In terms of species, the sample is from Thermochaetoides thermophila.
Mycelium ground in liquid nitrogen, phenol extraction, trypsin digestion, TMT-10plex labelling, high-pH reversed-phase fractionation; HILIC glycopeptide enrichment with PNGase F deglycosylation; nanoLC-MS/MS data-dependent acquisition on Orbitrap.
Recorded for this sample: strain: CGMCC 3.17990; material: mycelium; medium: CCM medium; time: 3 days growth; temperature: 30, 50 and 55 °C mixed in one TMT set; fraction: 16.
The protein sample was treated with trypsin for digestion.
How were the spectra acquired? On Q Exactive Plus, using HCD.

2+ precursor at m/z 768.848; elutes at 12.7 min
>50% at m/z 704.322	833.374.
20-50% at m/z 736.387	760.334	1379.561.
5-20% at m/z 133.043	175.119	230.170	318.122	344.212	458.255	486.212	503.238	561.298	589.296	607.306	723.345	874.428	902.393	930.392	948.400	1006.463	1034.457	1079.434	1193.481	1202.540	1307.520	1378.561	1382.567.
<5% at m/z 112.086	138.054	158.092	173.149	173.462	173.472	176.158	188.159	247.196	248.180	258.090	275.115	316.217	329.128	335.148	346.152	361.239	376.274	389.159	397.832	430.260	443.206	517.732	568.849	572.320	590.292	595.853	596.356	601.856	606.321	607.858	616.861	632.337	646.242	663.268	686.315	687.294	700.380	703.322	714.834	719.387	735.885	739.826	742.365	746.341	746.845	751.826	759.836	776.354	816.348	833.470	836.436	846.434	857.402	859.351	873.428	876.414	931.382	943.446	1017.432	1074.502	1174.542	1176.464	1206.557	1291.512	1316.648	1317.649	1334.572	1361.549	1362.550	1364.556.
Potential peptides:
- [+229.1629]-NNMN[+0.9840]GLC[+57.0215]PAC[+57.0215]R - 0.99
PTMs: a TMT 6/10/11-plex tag on the N-terminus, deamidation on N4, carbamidomethylation on C7 and carbamidomethylation on C10
Monoisotopic mass: 1535.6846 Da
From protein: General negative regulator of transcription subunit 4 (CTHT_0043390, G0S8U0)
Organism: Chaetomium thermophilum
Measured neutral mass: 1535.681 Da
Stretches of unproven order: P8-A9
Labelled peaks:
mz,ion
112.086,immonium R-NH3
133.043,immonium C(cam)
158.092,y1-NH3
175.119,y1
230.170,cleaved tag
258.090,int(C[+57.0215]P)
316.217,a1
318.122,y2-NH3
329.128,int(C[+57.0215]PA)
335.148,y2
344.212,b1
389.159,y3-NH3
430.260,a2
458.255,b2
486.212,y4-NH3
503.238,y4
561.298,a3
589.296,b3
646.242,y5-NH3
663.268,y5
686.315,b4-H2O
687.294,b4-NH3
704.322,b4
759.836,p-H2O²⁺
760.334,p-NH3²⁺
776.354,y6
816.348,y7-NH3
833.374,y7
846.434,a6
857.402,b6-NH3
874.428,b6
948.400,y8
1006.463,a7
1017.432,b7-NH3
1034.457,b7
1079.434,y9
1176.464,y10-NH3
1193.481,y10
1202.540,b9